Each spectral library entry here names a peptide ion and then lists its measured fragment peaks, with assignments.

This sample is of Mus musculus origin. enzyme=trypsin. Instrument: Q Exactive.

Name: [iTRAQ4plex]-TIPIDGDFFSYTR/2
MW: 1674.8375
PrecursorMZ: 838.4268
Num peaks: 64
110.071 5
120.081 13 imm F
136.076 9 imm Y
145.108 24 tag ion
158.092 7 y1-NH3
159.091 3
175.119 30 y1
183.149 24 internal IP-CO
202.129 7
211.144 6 internal IP
216.145 5
218.161 52 a1
228.146 17
235.107 4 internal FS
246.157 100 b1
259.140 11 y2-NH3
276.166 6 y2
287.220 4
288.083 5 internal DGD
291.215 5
295.143 4 internal FF
298.139 3
315.214 5
317.194 3
320.123 4 internal GDF
326.171 10 internal PID
331.246 11 a2
341.230 4 b2-H2O
345.189 9
359.241 18 b2
364.165 4 internal FFS-H2O
382.175 4 internal FFS
383.191 3 internal PIDG
407.154 3
422.203 6 y3-NH3
435.150 4 internal DGDF
439.227 5 y3
444.258 4
452.213 4
480.209 5
498.219 19 internal PIDGD
501.279 18
509.235 4 y4-NH3
526.262 7 y4
600.348 4
617.291 5
645.288 7 internal PIDGDF
673.328 6 y5
684.405 3 b5
764.367 4
779.421 4
802.386 4 y6-H2O
820.399 68 y6
856.455 3 b7
974.432 4 y8-H2O
992.447 66 y8
1076.552 17
1107.472 19 y9
1220.558 9 y10
1232.642 6
1299.596 7 y11-H2O
1317.610 70 y11
1430.694 6 y12
1531.749 15
P(correct): 99%

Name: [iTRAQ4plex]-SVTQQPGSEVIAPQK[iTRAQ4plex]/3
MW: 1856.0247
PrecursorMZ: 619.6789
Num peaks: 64
101.071 5 imm Q
110.071 13
120.081 7
136.076 5
145.108 18 tag ion
155.081 8 internal PG
163.118 8
175.119 9
199.072 6 internal SE-H2O
217.082 4 internal SE
224.103 11 internal PGS-H2O
226.118 4 internal QP
228.182 6
232.141 6 b1
242.113 8 internal PGS
246.156 5
258.666 22 y3 2+
271.656 6
274.151 6
291.215 61 y1
315.216 5
325.151 5
331.209 14 b2
343.161 5
344.691 6
353.145 18
371.155 18 internal PGSE
388.268 7
401.262 8 y2-H2O
402.246 19 y2-NH3
404.298 7
414.247 13 b3-H2O
419.273 12 y2
421.727 4
432.256 13 b3
442.226 4
449.283 5
470.223 5 internal PGSEV
473.248 10
505.348 4
514.319 5
515.324 5
516.326 100 y3
520.265 11
542.306 10 b4-H2O
560.316 29 b4
577.342 15
587.362 55 y4
588.374 8
660.380 9 a5
670.362 4 b5-H2O
671.348 5 b5-NH3
687.372 4
688.375 83 b5
700.448 15 y5
701.464 6
799.517 4 y6
842.450 6 b7
911.468 5 b8-H2O
1029.609 8
1041.503 4 b9-NH3
1058.524 15 b9
1093.512 9
1157.589 5 b10
P(correct): 99%

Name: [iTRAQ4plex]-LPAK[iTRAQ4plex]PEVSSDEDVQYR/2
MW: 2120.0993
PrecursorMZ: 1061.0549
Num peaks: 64
126.055 48
133.043 13
136.076 25 imm Y
138.055 41
144.066 36
145.108 76 tag ion
149.612 8
149.645 10
158.092 9 y1-NH3
168.066 12
175.119 31 y1
186.076 38
204.087 28
206.092 7
227.103 17
228.133 8
228.182 42
230.198 15 a1
258.193 24 b1
291.215 30
301.199 17
321.155 13 y2-NH3
326.170 8 internal PEV
338.181 8 y2
344.242 16
370.257 10
372.236 48
378.247 31
395.737 7
409.735 10
413.298 24
417.305 9
426.283 25 b3
441.294 46 internal PAK[iTRAQ4plex]
475.751 9
489.749 7
498.264 10
508.273 8
538.277 24
565.309 100 y4
618.302 11
621.382 13
633.236 7
633.383 10
667.389 11 internal PAK[iTRAQ4plex]PE
670.487 15 a4
680.336 14 y5
698.482 16 b4
701.340 10
707.426 7
758.362 33
809.380 39 y6
818.459 22
857.432 12
859.335 12
887.484 12
932.459 10 y15 2+
1011.443 7 y8
1098.464 13 y9
1197.538 14 y10
1235.597 9
1299.620 9
1406.631 7
1423.634 56 y12
P(correct): 99%

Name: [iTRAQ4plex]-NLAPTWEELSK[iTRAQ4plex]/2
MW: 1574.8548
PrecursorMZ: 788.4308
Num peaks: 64
110.071 24
120.081 6
136.076 19
145.108 44 tag ion
155.082 5
159.092 22 imm W
163.118 6
171.113 7 internal PT-CO
175.119 12
181.097 9 internal PT-H2O
199.108 13 internal PT
228.134 4
228.183 8
231.157 12 a1
258.193 7
259.092 5 internal EE
259.152 100 b1
260.138 5 internal TW-CO
278.175 5
288.134 8 internal TW
291.215 64 y1
316.129 9 internal WE
344.241 29 a2
348.236 16
360.237 6 y2-H2O
367.176 11 internal PTW-H2O
371.253 12
372.236 83 b2
378.247 79 y2
385.188 7 internal PTW
388.268 4
404.208 6
415.278 14 a3
442.274 5
443.273 58 b3
445.171 9 internal WEE
463.263 4
486.234 5
491.331 43 y3
496.218 5
498.233 4
513.318 5
514.230 13 internal PTWE
560.317 10
586.310 5
602.362 14 y4-H2O
614.344 9
615.279 4
620.374 32 y4
625.258 5
643.272 19 internal PTWEE
669.407 5
724.381 5
728.363 4
731.407 9 y5-H2O
749.417 22 y5
756.354 5 internal PTWEEL
760.347 4
874.390 7
935.495 18 y6
1036.539 11 y7
1115.579 7 y8-H2O
1133.595 50 y8
1204.632 7 y9
P(correct): 99%

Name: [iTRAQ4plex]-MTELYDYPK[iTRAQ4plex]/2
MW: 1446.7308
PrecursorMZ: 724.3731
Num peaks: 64
110.071 8
120.081 3
136.076 13 imm Y
138.055 3
145.108 40 tag ion
163.118 4
175.119 12
183.149 4
188.151 3
199.108 3
202.130 4
207.137 3
211.144 3
227.103 5
228.182 6
231.098 5 internal TE
248.154 8 a1
260.136 5
264.183 3
273.204 6 y1-H2O
276.150 11 b1
279.097 3 internal YD
291.215 51 y1
292.178 8
301.199 14
344.181 3 internal TEL
348.236 5
362.138 4
370.257 3 y2-H2O
377.198 6 b2
386.289 4
388.267 100 y2
392.181 3 internal LYD
414.283 16
423.233 4
451.244 5
462.213 4
478.245 6 a3
488.229 4 b3-H2O
490.246 4
502.315 4
506.240 36 b3
508.268 24
527.367 4
533.322 6 y3-H2O
551.331 31 y3
558.339 4
591.330 6 a4
603.359 8
619.324 16 b4
625.284 3
666.359 6 y4
700.410 8
720.347 26
757.435 5
782.386 3 b5
829.423 7 y5
897.414 18 b6
921.498 3
942.503 4 y6
946.442 19
1124.556 3
1239.589 5
1303.632 5
P(correct): 99%